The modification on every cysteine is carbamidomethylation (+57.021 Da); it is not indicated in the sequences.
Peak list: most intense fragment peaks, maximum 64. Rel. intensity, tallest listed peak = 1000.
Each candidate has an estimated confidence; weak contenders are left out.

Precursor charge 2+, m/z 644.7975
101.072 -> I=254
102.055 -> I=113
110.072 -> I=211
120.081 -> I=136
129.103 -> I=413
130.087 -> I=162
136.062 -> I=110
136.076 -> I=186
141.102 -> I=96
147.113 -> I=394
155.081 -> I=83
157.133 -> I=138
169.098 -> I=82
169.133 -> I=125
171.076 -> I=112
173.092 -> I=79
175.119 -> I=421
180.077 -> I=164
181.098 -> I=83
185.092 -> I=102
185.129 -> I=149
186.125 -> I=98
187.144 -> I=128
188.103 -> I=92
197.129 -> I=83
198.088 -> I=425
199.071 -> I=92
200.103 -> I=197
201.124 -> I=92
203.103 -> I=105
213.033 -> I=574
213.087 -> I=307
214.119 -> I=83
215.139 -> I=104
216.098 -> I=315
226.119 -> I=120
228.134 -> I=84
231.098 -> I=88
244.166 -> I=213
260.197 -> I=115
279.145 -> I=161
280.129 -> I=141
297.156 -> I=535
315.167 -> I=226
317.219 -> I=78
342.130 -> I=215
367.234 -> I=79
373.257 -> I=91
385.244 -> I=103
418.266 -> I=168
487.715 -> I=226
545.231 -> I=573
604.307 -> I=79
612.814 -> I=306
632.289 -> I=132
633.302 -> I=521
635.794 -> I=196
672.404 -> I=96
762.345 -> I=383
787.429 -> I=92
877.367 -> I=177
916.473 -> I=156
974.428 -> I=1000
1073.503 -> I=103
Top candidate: QSVPDEPMTER
Estimated confidence: firm
Close rivals: -
Modifications: none
Chemical formula: C52H85N15O21S
Matched intensity: 41%
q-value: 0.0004
Organism: Caenorhabditis elegans
Peak identities:
101.072 -> I=254 "a1"
102.055 -> I=113 "Imm-E"
110.072 -> I=211 "none"
120.081 -> I=136 "none"
129.103 -> I=413 "none"
130.087 -> I=162 "none"
136.062 -> I=110 "none"
136.076 -> I=186 "none"
141.102 -> I=96 "none"
147.113 -> I=394 "none"
155.081 -> I=83 "none"
157.133 -> I=138 "none"
169.098 -> I=82 "none"
169.133 -> I=125 "none"
171.076 -> I=112 "none"
173.092 -> I=79 "none"
175.119 -> I=421 "y1"
180.077 -> I=164 "none"
181.098 -> I=83 "none"
185.092 -> I=102 "none"
185.129 -> I=149 "none"
186.125 -> I=98 "none"
187.144 -> I=128 "none"
188.103 -> I=92 "a2"
197.129 -> I=83 "none"
198.088 -> I=425 "b2-H2O"
199.071 -> I=92 "b2-NH3"
200.103 -> I=197 "none"
201.124 -> I=92 "none"
203.103 -> I=105 "none"
213.033 -> I=574 "none"
213.087 -> I=307 "none"
214.119 -> I=83 "none"
215.139 -> I=104 "none"
216.098 -> I=315 "b2"
226.119 -> I=120 "none"
228.134 -> I=84 "none"
231.098 -> I=88 "none"
244.166 -> I=213 "none"
260.197 -> I=115 "none"
279.145 -> I=161 "none"
280.129 -> I=141 "none"
297.156 -> I=535 "b3-H2O"
315.167 -> I=226 "b3"
317.219 -> I=78 "none"
342.130 -> I=215 "int(PDE)"
367.234 -> I=79 "none"
373.257 -> I=91 "none"
385.244 -> I=103 "none"
418.266 -> I=168 "none"
487.715 -> I=226 "y8++"
545.231 -> I=573 "none"
604.307 -> I=79 "none"
612.814 -> I=306 "none"
632.289 -> I=132 "none"
633.302 -> I=521 "y5"
635.794 -> I=196 "p-H2O++"
672.404 -> I=96 "none"
762.345 -> I=383 "y6"
787.429 -> I=92 "none"
877.367 -> I=177 "y7"
916.473 -> I=156 "none"
974.428 -> I=1000 "y8"
1073.503 -> I=103 "y9"
Probably mixed in: M[Oxidation]PQEDEAVVVR (2+, m/z 644.82): y3 373.257, y6 672.404, y7 787.429, y8 916.473

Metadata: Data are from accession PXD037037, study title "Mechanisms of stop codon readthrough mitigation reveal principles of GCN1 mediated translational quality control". Organisms in this study: Caenorhabditis elegans and Homo sapiens. The digesting enzyme was trypsin. Peptides were fragmented with HCD and the spectra were recorded on Q Exactive HF.